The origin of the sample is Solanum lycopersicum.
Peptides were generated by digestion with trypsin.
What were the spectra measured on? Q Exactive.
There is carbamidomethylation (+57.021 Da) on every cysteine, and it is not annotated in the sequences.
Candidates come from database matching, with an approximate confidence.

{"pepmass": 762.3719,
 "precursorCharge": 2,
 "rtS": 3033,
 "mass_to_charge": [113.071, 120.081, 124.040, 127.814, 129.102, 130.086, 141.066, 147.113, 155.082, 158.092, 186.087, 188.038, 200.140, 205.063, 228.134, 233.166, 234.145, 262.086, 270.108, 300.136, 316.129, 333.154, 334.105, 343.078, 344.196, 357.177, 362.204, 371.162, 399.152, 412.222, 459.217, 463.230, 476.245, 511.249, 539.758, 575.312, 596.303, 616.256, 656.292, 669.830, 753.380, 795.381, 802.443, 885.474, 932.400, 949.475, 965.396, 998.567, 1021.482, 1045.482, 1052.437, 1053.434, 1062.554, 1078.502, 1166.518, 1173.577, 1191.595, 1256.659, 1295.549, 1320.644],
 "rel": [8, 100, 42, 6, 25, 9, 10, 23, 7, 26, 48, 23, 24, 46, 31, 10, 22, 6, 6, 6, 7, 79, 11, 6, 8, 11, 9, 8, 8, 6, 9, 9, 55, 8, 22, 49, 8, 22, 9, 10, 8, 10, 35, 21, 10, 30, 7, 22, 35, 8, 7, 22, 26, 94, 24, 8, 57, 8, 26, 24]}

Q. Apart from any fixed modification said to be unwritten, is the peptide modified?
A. No, none to report.

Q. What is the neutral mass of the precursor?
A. Applying (m/z − 1.00728) × 2 yields 1522.729 Da.

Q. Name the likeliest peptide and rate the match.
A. NAFIGPEKEDFEK 0.99

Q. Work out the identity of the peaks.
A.
imm(F): 120.081
y1-H2O: 129.102
y1-NH3: 130.086
y1: 147.113
internal-GP: 155.082
a2: 158.092
b2: 186.087
b3-NH3: 316.129
b3: 333.154
internal-GPEK: 412.222
y8^2+: 511.249
y9^2+: 539.758
y10^2+: 596.303
y11^2+: 669.830
y6: 795.381
y8: 1021.482
y9: 1078.502
y10-H2O: 1173.577
y10: 1191.595
y11-H2O: 1320.644
Probable co-eluting peptide: GM[Oxidation]EELM[Oxidation]NIVNQSK (2+, m/z 762.85): b2 205.063, y2 234.145, b3 334.105, y3 362.204, y4 476.245, y5 575.312, y7 802.443, y8 949.475, y9 1062.554